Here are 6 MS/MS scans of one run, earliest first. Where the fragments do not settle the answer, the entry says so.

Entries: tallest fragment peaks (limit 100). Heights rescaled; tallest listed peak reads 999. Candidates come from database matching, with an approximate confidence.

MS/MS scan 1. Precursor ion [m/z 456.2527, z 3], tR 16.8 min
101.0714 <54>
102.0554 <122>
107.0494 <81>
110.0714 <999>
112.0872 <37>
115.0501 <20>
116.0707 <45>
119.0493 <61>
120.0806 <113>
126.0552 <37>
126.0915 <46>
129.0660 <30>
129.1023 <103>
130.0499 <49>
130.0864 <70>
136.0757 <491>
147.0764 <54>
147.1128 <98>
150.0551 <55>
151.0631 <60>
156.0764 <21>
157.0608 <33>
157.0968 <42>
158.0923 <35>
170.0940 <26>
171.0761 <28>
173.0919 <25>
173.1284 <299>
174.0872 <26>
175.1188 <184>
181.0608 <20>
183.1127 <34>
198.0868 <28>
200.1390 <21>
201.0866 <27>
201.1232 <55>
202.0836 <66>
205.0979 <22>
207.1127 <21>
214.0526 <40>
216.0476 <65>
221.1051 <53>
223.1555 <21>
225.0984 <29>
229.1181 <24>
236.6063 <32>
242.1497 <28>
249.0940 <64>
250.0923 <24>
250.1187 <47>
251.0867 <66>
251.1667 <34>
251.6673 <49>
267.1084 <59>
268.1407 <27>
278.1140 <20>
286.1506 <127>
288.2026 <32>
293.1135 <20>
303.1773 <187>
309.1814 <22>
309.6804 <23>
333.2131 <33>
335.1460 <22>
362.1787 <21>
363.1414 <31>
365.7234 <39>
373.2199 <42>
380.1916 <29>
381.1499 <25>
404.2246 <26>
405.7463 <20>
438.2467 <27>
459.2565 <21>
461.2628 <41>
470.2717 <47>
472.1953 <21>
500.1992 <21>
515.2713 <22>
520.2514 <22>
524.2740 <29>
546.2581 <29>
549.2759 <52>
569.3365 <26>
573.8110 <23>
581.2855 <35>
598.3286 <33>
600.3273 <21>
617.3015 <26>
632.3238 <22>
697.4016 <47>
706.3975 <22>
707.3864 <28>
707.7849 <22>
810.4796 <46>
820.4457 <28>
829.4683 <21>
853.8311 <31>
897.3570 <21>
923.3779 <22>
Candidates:
* NSNLQLVQHSVK, high, 90%
Chemical formula: C58H99N19O19
Precursor mass error: -0.1 ppm
Protein: General odorant-binding protein 99b (Obp99b, Q9VAI6)
Measured neutral mass: 1365.736 Da
Fragment annotation:
101.0714 Imm-Q
110.0714 Imm-H
129.1023 y1-H2O
130.0864 y1-NH3
147.1128 y1
174.0872 a2
202.0836 b2
333.2131 y3
405.7463 y7²⁺
461.2628 y8-NH3²⁺
470.2717 y4
598.3286 y5
697.4016 y6
810.4796 y7

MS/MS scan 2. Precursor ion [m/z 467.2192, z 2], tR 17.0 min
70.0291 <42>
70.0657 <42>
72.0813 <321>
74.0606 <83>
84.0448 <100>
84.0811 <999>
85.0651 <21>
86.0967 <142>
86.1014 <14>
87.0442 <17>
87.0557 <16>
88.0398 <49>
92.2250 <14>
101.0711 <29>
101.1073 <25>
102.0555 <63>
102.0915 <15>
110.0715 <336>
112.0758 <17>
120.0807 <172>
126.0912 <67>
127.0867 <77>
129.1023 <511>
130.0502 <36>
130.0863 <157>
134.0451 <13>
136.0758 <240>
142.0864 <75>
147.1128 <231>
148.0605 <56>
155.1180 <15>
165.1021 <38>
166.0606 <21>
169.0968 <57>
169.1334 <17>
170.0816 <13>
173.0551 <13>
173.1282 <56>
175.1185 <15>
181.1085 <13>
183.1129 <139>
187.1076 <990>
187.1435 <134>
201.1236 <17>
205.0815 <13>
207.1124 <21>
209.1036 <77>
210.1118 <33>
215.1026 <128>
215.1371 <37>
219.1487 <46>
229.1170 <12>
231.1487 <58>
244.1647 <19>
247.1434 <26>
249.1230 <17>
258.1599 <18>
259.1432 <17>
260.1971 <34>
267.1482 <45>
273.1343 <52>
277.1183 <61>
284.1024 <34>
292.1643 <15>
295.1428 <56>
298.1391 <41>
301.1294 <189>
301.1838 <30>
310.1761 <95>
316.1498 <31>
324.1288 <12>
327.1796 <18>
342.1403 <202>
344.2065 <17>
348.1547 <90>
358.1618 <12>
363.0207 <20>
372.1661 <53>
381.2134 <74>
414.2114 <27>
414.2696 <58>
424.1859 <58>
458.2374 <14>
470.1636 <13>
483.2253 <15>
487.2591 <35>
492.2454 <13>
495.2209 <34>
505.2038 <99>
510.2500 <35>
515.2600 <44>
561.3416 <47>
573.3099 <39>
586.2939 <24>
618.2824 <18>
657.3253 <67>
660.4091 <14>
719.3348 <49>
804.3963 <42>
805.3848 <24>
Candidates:
* DVTIYHAD, high, 85%
Chemical formula: C41H60N10O15
Precursor mass error: -0.1 ppm
Protein: Larval serum protein 1 alpha chain (Lsp1alpha, P11995)
Measured neutral mass: 932.424 Da
Fragment annotation:
72.0813 Imm-V
74.0606 Imm-T
86.0967 Imm-L/I
88.0398 a1
110.0715 Imm-H
134.0451 y1
136.0758 Imm-Y
187.1076 a2
205.0815 y2
215.1026 b2
298.1391 b3-H2O
316.1498 b3
324.1288 y3-H2O
342.1403 y3
372.1661 YHA internal
414.2114 IYH internal
505.2038 y4
515.2600 TIYH internal
618.2824 y5
719.3348 y6

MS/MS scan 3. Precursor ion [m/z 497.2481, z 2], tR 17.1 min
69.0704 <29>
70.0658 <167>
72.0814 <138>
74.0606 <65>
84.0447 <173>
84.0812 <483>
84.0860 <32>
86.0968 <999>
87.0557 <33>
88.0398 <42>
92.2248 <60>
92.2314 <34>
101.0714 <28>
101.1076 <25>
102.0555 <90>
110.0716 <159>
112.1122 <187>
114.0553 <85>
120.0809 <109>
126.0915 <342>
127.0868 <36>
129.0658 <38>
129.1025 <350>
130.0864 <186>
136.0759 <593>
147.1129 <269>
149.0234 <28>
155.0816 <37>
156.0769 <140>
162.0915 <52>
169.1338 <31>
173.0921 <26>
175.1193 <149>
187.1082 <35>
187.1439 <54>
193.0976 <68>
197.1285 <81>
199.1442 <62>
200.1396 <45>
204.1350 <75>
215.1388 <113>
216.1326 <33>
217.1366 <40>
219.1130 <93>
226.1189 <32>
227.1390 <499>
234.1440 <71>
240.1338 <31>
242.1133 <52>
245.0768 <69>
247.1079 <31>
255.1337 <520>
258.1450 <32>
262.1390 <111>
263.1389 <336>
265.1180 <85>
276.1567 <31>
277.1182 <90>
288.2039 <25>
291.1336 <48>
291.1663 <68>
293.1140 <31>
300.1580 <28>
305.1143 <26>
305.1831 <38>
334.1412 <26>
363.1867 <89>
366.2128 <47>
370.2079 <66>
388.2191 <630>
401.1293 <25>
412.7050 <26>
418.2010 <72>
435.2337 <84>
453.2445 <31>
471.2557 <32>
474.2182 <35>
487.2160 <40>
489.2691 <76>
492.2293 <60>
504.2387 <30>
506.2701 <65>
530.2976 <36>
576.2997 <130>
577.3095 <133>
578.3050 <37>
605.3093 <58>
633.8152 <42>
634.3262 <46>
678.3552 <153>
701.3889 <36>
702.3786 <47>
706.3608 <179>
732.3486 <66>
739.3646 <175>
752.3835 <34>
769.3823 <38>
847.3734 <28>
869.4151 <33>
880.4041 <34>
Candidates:
* (+26.02)-LDYSTPGSK, high, 85%
Precursor mass error: +0.2 ppm
Measured neutral mass: 992.482 Da
Fragment annotation:
70.0658 Imm-P
74.0606 Imm-T
84.0812 Imm-K-NH3
86.0968 Imm-L/I
88.0398 Imm-D
101.1076 Imm-K
112.1122 a1
127.0868 PG-CO internal
129.1025 y1-H2O
130.0864 y1-NH3
136.0759 Imm-Y
147.1129 y1
155.0816 PG internal
216.1326 y2-H2O
227.1390 a2
234.1440 y2
242.1133 PGS internal
255.1337 b2
291.1663 y3
370.2079 y4-H2O
388.2191 y4
418.2010 b3
471.2557 y5-H2O
487.2160 b4-H2O
489.2691 y5
576.2997 y6
739.3646 y7
847.3734 b8

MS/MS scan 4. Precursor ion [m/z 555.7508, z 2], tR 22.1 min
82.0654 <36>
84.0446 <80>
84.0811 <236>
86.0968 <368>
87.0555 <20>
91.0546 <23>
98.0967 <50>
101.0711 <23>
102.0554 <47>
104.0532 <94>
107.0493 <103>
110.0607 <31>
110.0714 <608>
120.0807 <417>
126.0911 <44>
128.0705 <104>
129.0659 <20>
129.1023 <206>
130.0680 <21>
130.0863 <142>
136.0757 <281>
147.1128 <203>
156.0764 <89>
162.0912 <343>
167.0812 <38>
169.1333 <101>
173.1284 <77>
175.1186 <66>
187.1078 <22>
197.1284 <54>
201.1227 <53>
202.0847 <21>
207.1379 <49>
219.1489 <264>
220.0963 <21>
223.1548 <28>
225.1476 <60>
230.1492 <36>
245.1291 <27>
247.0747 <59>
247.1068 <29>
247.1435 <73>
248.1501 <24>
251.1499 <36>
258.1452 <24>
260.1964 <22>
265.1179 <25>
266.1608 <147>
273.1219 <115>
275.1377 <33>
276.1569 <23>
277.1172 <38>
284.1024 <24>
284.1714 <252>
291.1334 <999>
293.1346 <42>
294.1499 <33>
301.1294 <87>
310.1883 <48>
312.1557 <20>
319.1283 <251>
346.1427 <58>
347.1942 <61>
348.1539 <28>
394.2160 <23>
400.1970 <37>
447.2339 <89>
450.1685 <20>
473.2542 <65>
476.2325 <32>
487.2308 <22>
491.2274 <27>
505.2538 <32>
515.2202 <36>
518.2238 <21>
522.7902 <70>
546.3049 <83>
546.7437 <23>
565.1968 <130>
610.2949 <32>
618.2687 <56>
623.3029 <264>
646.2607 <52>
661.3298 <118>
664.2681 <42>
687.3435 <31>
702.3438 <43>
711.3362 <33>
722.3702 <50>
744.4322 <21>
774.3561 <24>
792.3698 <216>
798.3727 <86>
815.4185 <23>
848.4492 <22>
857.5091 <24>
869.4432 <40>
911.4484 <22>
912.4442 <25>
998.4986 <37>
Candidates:
* (+26.02)-EYMDVYHK, moderate, 75%
Measured neutral mass: 1109.487 Da
Fragment annotation:
84.0446 Imm-E-H2O
84.0811 Imm-K-NH3
102.0554 Imm-E
104.0532 Imm-M
110.0714 Imm-H
128.0705 a1
129.1023 y1-H2O
130.0863 y1-NH3
136.0757 Imm-Y
147.1128 y1
247.0747 MD internal
266.1608 y2-H2O
284.1714 y2
291.1334 a2
301.1294 YH internal
319.1283 b2
346.1427 MDV internal
400.1970 VYH internal
447.2339 y3
450.1685 b3
515.2202 DVYH internal
546.3049 y4
546.7437 precursor-H2O²⁺
565.1968 b4
661.3298 y5
664.2681 b5
774.3561 y6-H2O
792.3698 y6

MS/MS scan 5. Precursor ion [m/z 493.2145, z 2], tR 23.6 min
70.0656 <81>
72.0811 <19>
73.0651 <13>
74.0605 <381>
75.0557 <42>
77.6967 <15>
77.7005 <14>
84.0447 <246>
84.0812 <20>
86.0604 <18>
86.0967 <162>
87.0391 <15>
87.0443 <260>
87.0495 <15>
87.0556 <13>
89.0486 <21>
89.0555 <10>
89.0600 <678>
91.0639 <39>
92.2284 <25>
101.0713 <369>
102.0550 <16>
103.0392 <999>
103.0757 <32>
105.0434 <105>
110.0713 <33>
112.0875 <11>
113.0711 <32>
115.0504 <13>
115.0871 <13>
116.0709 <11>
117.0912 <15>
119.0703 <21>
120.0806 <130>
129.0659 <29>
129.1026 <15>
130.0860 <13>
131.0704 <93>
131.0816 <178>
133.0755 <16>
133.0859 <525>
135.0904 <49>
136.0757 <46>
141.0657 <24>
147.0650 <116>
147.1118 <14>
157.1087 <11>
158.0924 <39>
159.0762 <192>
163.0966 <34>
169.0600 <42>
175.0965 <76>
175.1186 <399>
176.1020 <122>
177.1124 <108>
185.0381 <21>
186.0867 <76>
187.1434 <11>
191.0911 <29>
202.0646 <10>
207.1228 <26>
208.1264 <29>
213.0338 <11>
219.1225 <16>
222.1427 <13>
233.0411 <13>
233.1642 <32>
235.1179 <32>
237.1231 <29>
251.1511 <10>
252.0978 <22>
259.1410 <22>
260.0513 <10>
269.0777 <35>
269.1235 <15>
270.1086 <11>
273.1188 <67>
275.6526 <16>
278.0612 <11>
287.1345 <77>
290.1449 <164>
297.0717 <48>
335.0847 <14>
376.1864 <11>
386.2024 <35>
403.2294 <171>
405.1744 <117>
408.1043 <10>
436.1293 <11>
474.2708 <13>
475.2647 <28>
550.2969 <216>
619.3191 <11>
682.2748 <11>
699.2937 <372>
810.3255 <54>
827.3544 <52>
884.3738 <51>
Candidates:
* TGQC[+45.9877]FIDR, high, 90%
Protein: Avidin (AVD, P02701)
Measured neutral mass: 984.414 Da
Fragment annotation:
74.0605 a1
84.0447 Imm-Q-NH3
86.0967 Imm-L/I
101.0713 Imm-Q
112.0875 Imm-R-NH3
120.0806 Imm-F
131.0816 a2
141.0657 b2-H2O
157.1087 y1-H2O
158.0924 y1-NH3
159.0762 b2
175.1186 y1
259.1410 a3
269.1235 b3-H2O
270.1086 b3-NH3
273.1188 y2-NH3
275.6526 y4²⁺
287.1345 b3
290.1449 y2
335.0847 GQC[+45.9877] internal
376.1864 FID internal
386.2024 y3-NH3
403.2294 y3
405.1744 y6-H2O²⁺
436.1293 b4
550.2969 y4
699.2937 y5
810.3255 y6-NH3
827.3544 y6
884.3738 y7

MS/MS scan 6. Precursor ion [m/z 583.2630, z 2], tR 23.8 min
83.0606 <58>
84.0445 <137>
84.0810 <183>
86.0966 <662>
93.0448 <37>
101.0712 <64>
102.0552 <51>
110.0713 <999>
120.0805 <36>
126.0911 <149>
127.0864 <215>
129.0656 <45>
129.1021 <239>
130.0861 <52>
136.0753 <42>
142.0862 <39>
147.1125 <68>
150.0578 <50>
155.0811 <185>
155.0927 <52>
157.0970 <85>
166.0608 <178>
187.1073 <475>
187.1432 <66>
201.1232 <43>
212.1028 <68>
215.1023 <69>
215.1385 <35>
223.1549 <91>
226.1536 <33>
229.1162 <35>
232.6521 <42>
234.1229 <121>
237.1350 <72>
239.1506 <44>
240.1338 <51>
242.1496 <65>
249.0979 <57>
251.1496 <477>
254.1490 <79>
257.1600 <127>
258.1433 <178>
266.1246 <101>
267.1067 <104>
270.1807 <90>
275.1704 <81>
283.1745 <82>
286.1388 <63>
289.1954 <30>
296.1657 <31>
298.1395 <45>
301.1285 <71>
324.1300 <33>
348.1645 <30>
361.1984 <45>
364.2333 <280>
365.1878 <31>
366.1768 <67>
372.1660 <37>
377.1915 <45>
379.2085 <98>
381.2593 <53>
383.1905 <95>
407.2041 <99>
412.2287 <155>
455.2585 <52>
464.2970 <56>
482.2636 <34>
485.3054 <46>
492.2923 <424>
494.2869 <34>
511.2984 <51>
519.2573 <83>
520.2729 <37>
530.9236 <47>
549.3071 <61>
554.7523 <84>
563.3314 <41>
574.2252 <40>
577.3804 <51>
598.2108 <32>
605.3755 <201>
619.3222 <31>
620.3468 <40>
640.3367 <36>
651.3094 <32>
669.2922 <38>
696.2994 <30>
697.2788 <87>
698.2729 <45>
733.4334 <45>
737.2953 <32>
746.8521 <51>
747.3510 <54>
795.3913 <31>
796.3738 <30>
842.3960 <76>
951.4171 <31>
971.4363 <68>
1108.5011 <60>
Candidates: no confident match
Measured neutral mass: 1164.511 Da

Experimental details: Species: Drosophila melanogaster. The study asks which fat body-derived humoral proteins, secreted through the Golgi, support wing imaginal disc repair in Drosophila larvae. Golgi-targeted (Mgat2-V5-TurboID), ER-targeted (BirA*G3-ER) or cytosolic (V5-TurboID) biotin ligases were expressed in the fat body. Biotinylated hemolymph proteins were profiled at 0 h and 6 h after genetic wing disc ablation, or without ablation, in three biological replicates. The sample: material: larval hemolymph; genotype: fat body Mgat2-V5-TurboID (Golgi-targeted); treatment: wing disc ablation. Enzymatic digestion was performed using trypsin. Acquisition details: instrument Q Exactive, fragmentation HCD.